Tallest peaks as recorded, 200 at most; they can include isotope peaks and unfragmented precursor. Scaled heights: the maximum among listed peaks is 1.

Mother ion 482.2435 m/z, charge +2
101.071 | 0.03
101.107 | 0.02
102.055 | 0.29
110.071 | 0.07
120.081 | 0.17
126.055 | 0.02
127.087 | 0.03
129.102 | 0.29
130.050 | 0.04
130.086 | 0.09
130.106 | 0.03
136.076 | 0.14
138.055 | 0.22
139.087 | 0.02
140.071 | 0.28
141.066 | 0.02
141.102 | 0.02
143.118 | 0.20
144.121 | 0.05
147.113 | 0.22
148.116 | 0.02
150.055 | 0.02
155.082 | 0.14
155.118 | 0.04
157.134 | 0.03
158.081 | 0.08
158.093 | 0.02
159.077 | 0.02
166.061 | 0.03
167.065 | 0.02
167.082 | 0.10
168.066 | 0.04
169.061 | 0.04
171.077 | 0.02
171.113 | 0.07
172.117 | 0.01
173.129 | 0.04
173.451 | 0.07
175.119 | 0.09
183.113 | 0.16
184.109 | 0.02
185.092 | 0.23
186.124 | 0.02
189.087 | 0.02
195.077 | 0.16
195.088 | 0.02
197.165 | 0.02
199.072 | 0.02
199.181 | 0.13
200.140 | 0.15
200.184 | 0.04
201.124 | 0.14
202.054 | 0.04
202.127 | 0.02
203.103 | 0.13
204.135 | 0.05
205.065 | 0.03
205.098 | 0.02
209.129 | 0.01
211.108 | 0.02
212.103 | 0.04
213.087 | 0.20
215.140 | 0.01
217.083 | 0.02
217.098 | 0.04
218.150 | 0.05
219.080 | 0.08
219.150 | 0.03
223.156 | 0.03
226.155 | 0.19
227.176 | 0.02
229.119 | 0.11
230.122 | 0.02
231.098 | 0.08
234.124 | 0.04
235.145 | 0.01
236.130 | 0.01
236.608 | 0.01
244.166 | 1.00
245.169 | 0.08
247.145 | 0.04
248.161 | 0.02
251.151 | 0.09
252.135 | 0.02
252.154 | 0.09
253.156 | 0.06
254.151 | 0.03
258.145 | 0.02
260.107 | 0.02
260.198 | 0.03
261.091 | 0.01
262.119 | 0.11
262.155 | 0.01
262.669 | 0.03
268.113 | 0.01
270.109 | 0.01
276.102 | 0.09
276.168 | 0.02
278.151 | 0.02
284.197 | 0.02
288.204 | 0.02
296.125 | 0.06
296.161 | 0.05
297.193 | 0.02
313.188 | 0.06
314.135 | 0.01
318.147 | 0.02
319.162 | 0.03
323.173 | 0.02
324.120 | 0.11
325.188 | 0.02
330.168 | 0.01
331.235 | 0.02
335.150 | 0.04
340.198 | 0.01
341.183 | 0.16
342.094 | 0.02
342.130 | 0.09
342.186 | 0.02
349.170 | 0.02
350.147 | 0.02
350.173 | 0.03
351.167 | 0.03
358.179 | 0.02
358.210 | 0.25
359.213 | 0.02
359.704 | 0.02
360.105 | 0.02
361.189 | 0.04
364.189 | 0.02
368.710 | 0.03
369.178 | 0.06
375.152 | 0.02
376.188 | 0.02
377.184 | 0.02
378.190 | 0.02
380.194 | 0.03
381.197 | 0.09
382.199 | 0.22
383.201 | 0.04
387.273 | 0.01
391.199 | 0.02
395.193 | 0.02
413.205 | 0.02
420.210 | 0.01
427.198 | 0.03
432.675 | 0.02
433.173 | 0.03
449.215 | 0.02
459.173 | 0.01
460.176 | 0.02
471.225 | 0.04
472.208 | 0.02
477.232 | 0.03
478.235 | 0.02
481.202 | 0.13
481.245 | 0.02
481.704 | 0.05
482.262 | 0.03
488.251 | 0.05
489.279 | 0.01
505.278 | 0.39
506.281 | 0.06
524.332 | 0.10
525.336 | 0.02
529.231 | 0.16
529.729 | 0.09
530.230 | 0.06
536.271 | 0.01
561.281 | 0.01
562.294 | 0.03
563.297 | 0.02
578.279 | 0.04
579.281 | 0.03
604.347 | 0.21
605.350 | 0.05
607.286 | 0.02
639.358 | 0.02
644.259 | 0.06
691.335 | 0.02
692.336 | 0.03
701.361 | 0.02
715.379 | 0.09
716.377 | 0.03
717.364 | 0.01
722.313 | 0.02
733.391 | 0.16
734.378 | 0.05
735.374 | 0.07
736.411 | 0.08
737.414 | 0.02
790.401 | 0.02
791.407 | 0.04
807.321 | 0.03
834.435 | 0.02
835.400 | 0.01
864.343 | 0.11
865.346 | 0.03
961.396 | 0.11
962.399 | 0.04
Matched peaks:
y1: 147.113
y2: 244.166
y3: 358.210
y4: 505.278
y5: 604.347
y6: 733.391
y7: 834.435
b2: 231.098
y1-H2O: 129.102
y1-NH3: 130.086
y2-H2O: 226.155
y3-H2O: 340.198
y3-NH3: 341.183
y4-NH3: 488.251
y6-H2O: 715.379
b2-H2O: 213.087
b3-H2O: 342.130
a1: 102.055
a2: 203.103
int TEV: 330.168
int EVF-H2O: 358.179
int VFN: 361.189
int EVF: 376.188
immonium K: 101.107
immonium F: 120.081
y1-H2O M+1: 130.106
y1 M+1: 148.116
y2 M+1: 245.169
y3-NH3 M+1: 342.186
y3 M+1: 359.213
y4 M+1: 506.281
y5 M+1: 605.350
y6-H2O M+1: 716.377
Top candidate: ETEVFNPK
Reliability: high
Other candidates: n/a
Elemental formula: C43H66N10O15
Theoretical neutral mass: 962.4709 Da
Mass error: +1.6 ppm
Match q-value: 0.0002
Measured neutral mass: 962.472 Da
Likely interfering peptide: AM(+15.99)GLPPGYDGHC(+57.02)R/3 at m/z 482.88, with y1 175.119, b2 219.080, b3 276.102, y2 335.150, y3 472.208, y4 529.231, y5 644.259, y6 807.321, y7 864.343, y8 961.396

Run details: Sampled organism(s): Fusobacterium nucleatum subsp. nucleatum ATCC 23726. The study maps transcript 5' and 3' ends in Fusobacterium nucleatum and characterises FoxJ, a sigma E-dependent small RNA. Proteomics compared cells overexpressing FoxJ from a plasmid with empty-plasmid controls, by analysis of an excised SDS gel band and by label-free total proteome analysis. Sample conditions: strain: ATCC 23726; material: cells; genome: NZ_CP028109.1. The peptides come from proteins digested with trypsin. Acquisition: HCD on Orbitrap Fusion.